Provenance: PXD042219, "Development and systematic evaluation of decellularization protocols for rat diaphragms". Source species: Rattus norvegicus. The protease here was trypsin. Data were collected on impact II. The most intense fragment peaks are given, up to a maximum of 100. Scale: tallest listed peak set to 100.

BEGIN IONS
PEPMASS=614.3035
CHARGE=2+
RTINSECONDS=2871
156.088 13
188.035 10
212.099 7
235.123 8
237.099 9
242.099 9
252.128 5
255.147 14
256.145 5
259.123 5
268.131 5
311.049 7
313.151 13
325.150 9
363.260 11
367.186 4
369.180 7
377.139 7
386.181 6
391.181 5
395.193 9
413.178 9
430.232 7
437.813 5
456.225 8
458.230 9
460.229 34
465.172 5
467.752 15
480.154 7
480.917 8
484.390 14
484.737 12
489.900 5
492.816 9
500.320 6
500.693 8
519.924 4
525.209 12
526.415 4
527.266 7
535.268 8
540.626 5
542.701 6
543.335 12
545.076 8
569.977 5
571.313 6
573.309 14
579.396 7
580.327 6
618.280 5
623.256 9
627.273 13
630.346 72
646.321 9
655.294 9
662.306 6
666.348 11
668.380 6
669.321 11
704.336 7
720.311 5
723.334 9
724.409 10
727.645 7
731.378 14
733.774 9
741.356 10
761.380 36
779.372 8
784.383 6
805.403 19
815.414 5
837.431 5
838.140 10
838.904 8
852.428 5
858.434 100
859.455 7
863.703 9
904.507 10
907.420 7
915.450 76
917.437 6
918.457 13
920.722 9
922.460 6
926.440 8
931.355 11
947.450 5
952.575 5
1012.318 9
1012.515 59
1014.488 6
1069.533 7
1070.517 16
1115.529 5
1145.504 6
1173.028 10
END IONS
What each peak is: y2-NH3 255.15; b4 313.15; y9²⁺ 458.23; y4 460.23; y11²⁺ 535.27; y5 573.31; y6 630.35; b8 655.29; y7 761.38; y8 858.43; y9 915.45; y10 1012.52; y11 1069.53
Call: SAGPGPMGLMGPR
Estimated confidence: very high
Also possible: nothing close
Molecular formula: C51H86N16O15S2
Theoretical neutral mass: 1226.5900 Da
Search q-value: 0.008
Protein match: Collagen alpha-2(I) chain (Col1a2, P02466)
Residues: 93-105
Observed mass: 1226.592 Da
Residues whose order the peaks leave open: S1-A2, M10-R13